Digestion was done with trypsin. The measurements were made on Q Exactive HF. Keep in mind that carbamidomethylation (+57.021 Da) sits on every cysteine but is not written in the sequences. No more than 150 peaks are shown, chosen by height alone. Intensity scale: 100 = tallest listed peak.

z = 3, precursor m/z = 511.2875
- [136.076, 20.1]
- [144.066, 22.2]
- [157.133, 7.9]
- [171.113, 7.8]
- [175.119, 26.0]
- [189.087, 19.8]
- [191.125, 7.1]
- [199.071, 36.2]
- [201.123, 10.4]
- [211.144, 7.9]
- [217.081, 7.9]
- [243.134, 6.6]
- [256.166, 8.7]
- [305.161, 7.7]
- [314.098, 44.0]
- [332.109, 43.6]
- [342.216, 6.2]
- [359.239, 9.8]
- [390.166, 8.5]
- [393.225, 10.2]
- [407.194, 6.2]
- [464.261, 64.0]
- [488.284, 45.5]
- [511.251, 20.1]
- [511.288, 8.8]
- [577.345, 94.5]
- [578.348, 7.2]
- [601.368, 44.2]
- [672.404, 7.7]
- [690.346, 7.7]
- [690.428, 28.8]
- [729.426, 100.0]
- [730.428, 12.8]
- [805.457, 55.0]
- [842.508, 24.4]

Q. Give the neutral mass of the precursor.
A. In daltons, 1530.841, from (m/z − 1.00728) × 3.

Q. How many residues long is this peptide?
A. It has 15 residues.

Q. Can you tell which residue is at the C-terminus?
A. Arginine, symbol R.

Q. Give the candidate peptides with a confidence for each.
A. YDGVVGVLGAIEAIR
Probability: 99%

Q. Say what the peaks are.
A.
  136.076 Imm-Y
  175.119 y1
  256.166 GVV internal
  342.216 y3-NH3
  359.239 y3
  488.284 y4
  511.288 prec+++
  601.368 y5
  672.404 y6
  690.346 b7
  729.426 y7
  730.428 y7 isotope
  842.508 y8
Likely interfering peptide: DTDILAAFR [z=2] - b2 217.081, b3 332.109, y3 393.225, y4 464.261, y5 577.345, y6 690.428, y7 805.457